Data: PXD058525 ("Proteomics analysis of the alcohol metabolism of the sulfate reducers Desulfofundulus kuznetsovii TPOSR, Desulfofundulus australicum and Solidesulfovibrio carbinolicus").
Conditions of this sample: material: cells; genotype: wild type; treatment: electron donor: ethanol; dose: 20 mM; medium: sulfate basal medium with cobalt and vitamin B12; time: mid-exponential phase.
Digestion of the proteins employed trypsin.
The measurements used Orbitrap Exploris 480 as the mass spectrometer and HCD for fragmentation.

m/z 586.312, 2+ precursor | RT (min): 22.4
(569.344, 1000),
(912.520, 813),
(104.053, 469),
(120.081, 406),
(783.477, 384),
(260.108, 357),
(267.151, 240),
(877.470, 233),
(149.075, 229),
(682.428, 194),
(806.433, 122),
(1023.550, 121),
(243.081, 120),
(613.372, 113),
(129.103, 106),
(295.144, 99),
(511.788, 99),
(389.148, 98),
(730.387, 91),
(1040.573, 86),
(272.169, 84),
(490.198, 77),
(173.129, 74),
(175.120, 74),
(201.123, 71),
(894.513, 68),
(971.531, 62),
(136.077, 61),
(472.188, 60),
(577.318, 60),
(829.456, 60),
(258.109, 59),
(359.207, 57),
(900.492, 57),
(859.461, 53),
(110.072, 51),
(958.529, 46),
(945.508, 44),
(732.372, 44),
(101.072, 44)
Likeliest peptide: MQETLPLSPR
Conf.: 99%
Modifications: none
Elemental formula: C50H86N14O16S
Monoisotopic mass: 1170.6067 Da
Bond coverage: 7 of 9
Protein match: 4-hydroxy-3-methylbut-2-en-1-yl diphosphate synthase (flavodoxin) (ispG, A0A4P6HJW6)
Location: 1-10
Neutral mass: 1170.609 Da
Order not fixed by the main ion series: P6-L7, S8-P9
Fragment annotation: y1 = 175.120; y3 = 359.207; y5 = 569.344; y6 = 682.428; y7 = 783.477; y8 = 912.520; y9 = 1040.573; b2 = 260.108; b3 = 389.148; b4 = 490.198; y8-H2O = 894.513; y9-NH3 = 1023.550; y9-H2O^2+ = 511.788; b2-NH3 = 243.081; b4-H2O = 472.188; int(LS-CO) = 173.129; int(LS) = 201.123; int(QE) = 258.109; Imm-Q = 101.072; Imm-M = 104.053